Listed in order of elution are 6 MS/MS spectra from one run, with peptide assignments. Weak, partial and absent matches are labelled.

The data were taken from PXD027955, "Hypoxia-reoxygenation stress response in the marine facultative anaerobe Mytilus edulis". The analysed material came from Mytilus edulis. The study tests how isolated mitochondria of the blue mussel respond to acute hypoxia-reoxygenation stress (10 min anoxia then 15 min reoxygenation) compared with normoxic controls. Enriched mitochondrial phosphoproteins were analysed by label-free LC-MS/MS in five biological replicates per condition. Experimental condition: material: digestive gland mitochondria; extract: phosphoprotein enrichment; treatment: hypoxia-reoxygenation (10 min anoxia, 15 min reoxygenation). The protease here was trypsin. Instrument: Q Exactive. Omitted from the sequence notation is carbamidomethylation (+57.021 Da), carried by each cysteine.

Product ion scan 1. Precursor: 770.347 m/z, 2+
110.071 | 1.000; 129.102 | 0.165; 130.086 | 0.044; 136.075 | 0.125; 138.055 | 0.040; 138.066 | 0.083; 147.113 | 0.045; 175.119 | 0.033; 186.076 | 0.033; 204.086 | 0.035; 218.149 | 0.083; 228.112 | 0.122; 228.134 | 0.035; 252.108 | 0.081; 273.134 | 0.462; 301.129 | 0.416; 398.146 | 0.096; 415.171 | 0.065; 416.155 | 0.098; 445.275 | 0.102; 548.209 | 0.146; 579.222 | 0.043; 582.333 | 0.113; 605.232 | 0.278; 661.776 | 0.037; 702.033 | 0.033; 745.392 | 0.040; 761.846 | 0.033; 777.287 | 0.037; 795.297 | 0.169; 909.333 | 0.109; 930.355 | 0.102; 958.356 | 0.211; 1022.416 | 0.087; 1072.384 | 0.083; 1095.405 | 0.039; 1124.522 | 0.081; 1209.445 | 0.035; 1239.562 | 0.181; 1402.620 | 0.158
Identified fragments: 110.071 -> imm. H; 129.102 -> y1-H2O; 130.086 -> y1-NH3; 147.113 -> y1; 445.275 -> y4; 548.209 -> b9 2+; 582.333 -> y5; 930.355 -> a8; 958.356 -> b8; 1095.405 -> b9; 1402.620 -> y12
Suggested sequence: HLDESESCHQGLK, probability 0.65; alternatively anything else, probability 0.35

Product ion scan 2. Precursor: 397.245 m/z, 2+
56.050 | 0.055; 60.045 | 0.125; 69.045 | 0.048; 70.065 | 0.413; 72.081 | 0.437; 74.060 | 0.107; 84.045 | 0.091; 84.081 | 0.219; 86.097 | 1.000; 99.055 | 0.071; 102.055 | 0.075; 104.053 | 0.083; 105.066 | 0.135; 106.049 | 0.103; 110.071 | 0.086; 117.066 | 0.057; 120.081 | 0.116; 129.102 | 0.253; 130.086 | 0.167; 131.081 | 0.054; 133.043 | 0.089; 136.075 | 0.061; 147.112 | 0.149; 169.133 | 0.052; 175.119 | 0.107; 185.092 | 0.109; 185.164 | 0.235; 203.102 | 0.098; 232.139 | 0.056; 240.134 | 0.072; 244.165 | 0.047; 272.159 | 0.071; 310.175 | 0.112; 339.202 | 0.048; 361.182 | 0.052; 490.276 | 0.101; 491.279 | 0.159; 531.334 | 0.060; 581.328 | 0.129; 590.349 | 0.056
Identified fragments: 60.045 -> imm. S; 72.081 -> imm. V; 84.081 -> imm. K-NH3; 86.097 -> imm. L/I; 129.102 -> y1-H2O; 130.086 -> y1-NH3; 136.075 -> imm. Y; 147.112 -> y1; 185.164 -> a2; 272.159 -> internal SAL; 310.175 -> y2; 581.328 -> y5
Suggested sequence: LVSALYK, probability 0.50; alternatively anything else, probability 0.50

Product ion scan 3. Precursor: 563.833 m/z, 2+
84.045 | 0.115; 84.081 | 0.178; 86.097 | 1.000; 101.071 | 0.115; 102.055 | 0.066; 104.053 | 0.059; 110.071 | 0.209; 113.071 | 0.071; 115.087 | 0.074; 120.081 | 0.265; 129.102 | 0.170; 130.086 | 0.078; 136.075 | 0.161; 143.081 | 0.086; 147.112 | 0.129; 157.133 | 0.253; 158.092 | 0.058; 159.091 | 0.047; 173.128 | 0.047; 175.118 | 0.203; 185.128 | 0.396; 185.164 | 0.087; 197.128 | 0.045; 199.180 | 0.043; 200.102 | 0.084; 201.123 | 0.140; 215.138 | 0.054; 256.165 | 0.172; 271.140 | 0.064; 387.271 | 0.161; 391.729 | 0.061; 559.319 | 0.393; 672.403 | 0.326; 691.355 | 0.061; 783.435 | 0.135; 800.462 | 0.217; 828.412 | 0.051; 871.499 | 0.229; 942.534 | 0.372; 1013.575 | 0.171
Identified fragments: no ion series assigned
Suggested sequence: unidentified

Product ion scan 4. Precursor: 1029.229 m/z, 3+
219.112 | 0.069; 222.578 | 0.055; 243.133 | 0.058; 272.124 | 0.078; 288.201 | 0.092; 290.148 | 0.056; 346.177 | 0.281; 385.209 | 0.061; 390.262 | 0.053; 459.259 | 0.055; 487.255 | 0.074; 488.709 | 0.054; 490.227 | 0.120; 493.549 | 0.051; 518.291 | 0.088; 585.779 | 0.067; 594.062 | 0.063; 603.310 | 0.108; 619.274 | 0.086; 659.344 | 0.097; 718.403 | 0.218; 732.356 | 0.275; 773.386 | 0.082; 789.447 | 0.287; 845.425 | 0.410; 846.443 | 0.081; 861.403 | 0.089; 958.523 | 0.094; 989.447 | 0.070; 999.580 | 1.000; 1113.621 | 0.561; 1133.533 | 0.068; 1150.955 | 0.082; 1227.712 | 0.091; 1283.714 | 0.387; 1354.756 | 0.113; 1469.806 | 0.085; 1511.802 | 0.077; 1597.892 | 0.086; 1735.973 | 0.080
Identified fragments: no ion series assigned
Suggested sequence: unassigned

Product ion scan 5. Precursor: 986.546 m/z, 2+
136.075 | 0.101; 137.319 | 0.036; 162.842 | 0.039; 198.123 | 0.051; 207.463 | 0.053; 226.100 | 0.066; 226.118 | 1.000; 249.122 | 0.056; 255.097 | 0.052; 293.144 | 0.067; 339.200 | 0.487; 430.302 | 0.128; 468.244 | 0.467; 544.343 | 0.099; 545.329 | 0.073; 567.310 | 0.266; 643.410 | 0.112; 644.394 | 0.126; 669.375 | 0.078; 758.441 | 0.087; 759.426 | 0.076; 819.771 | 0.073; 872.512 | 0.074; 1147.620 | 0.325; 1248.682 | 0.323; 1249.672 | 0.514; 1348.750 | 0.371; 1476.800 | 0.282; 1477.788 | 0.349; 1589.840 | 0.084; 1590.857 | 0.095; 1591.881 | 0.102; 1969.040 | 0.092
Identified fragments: no ion series assigned
Suggested sequence: unidentified

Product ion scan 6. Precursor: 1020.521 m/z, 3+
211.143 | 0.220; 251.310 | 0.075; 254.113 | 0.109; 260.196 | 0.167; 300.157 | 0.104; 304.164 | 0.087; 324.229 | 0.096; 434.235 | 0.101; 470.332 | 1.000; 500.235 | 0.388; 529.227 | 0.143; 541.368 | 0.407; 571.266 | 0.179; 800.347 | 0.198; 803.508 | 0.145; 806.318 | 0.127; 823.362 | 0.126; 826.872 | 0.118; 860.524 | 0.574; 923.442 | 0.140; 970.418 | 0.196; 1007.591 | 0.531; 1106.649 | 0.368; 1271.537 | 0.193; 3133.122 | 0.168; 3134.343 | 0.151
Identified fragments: no ion series assigned
Suggested sequence: unassigned